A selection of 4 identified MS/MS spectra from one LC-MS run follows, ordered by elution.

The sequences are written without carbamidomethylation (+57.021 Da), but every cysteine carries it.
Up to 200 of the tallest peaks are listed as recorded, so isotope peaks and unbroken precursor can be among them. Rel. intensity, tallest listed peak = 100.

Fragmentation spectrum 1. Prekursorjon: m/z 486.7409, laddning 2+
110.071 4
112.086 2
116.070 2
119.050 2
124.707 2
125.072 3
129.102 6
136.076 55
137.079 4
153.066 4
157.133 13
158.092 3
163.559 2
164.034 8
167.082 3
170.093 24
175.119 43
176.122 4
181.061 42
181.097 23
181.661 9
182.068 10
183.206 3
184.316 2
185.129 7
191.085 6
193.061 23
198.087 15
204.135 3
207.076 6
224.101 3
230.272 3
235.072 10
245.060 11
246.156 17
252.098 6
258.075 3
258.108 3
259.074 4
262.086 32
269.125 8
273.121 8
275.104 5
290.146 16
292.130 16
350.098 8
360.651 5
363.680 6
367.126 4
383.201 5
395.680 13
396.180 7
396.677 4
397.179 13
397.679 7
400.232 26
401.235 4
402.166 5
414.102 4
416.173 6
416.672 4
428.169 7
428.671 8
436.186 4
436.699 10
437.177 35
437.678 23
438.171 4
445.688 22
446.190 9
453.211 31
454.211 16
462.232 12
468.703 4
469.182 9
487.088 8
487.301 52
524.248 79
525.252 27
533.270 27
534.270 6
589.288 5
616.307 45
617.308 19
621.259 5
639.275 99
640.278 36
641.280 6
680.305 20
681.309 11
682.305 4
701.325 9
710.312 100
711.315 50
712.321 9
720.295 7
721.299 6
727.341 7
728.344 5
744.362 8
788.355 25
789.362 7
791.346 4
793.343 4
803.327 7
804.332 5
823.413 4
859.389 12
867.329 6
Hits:
1) LASGEDPQR (0.90)
Chemical formula: C39H65N13O16
From protein: HTH-type transcriptional repressor Rv1474c (Rv1474c, O53165)
Annotated peaks:
  175.119 y(1)
  400.232 y(3)
  701.325 y(6)
  788.355 y(7)
  859.389 y(8)
  185.129 b(2)
  158.092 y(1)-17
  383.201 y(3)-17
  157.133 a(2)
  112.086 imm. R-17
  176.122 y(1) iso1
  401.235 y(3) iso1
  789.362 y(7) iso1
Probable co-eluting peptide: NM(ox)ADAYDR [z=2] - b(2) 262.086, y(2) 290.146, y(3) 453.211, y(4) 524.248, y(5) 639.275, y(6) 710.312

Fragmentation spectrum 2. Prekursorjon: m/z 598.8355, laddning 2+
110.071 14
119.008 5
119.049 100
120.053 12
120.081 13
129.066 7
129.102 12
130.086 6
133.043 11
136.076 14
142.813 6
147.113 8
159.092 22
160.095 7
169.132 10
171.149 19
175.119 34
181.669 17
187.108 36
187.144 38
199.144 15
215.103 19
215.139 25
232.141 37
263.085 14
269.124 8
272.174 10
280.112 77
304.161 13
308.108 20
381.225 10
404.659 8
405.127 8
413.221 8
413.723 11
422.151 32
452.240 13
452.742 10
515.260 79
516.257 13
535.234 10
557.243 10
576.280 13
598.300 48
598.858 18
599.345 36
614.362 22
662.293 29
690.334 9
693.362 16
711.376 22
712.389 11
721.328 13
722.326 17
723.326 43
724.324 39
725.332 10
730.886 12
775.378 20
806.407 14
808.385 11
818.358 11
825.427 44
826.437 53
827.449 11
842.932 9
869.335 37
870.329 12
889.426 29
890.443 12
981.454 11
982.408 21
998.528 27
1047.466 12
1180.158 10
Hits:
1) VVTAPDGTALPR (0.90)
Chemical formula: C52H89N15O17
From protein: Precorrin-6A reductase (cobK, P9WP89)
Annotated peaks:
  175.119 y(1)
  272.174 y(2)
  614.362 y(6)
  826.437 y(8)
  413.723 y(8)^2
  998.528 y(10)
  199.144 b(2)
  711.376 y(7)-18
  171.149 a(2)

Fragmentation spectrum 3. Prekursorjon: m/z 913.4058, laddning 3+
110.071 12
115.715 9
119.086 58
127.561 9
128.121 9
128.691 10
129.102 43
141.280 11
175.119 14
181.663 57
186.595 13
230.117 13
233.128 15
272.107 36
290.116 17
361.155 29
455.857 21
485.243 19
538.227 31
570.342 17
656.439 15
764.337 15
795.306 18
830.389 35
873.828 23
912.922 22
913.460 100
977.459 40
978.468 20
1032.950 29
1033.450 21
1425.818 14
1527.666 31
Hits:
1) MSAAIAEPTSHDPDSGGHFGGPSGWGGR (0.90)
Chemical formula: C116H168N36O40S
From protein: Tryptophan synthase beta chain (trpB, P9WFX9)
Annotated peaks:
  175.119 y(1)
  830.389 y(9)
  977.459 y(10)
  1527.666 y(16)
  764.337 y(16)^2
  1032.950 y(21)^2
  290.116 b(3)
  361.155 b(4)
  272.107 b(3)-18
  538.227 internal PTSHD
  110.071 imm. H
  978.468 y(10) iso1
  1033.450 y(21)^2 iso1

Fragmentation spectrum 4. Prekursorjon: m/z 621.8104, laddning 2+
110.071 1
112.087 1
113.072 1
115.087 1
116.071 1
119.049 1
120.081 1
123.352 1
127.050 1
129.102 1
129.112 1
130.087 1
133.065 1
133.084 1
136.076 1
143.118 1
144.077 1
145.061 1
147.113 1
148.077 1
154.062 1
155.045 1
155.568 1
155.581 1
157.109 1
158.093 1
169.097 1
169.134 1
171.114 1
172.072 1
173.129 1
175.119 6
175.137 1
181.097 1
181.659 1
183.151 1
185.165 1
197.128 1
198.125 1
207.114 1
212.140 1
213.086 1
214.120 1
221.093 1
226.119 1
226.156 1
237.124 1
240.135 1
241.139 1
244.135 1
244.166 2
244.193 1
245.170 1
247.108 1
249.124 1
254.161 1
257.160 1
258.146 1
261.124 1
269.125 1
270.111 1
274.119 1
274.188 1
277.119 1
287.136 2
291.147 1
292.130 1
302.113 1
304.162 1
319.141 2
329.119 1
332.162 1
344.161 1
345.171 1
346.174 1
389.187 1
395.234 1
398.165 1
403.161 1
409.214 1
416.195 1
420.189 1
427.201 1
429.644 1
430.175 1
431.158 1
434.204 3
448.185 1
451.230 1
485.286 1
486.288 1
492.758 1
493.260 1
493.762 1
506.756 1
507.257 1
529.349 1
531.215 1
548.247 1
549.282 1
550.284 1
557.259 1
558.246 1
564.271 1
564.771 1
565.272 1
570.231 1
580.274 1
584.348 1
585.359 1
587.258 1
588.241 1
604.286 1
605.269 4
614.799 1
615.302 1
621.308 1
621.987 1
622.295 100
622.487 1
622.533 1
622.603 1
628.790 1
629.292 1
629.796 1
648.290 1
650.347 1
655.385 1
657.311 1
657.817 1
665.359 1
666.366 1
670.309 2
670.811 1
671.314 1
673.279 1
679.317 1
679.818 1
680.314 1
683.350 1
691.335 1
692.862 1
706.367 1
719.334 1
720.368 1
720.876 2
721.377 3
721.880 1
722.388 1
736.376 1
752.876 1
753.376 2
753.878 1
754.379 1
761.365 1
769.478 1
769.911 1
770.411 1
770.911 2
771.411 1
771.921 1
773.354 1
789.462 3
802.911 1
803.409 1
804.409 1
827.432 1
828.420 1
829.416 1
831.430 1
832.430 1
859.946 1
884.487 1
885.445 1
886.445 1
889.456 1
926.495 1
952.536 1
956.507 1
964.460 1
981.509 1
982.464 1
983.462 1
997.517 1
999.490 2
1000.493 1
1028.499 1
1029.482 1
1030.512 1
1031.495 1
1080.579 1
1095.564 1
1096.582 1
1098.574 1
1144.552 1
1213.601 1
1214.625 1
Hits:
1) GSVNGYTLFER (0.99)
Chemical formula: C55H83N15O18
From protein: Polyketide synthetase MbtD (Polyketide synthase) (mbtD, P71719)
Annotated peaks:
  175.119 y(1)
  304.162 y(2)
  451.230 y(3)
  665.359 y(5)
  828.420 y(6)
  885.445 y(7)
  999.490 y(8)
  1098.574 y(9)
  145.061 b(2)
  157.109 y(1)-18
  158.093 y(1)-17
  287.136 y(2)-17
  434.204 y(3)-17
  982.464 y(8)-17
  127.050 b(2)-18
  226.119 b(3)-18
  398.165 b(5)-17
  112.087 imm. R-17
  120.081 imm. F
  136.076 imm. Y
  666.366 y(5) iso1
  886.445 y(7) iso1
  983.462 y(8)-17 iso1
  1000.493 y(8) iso1

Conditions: The biological source of the sample is Mycobacterium tuberculosis H37Rv. Cleaved with trypsin. The experiment used Orbitrap Eclipse as its mass spectrometer.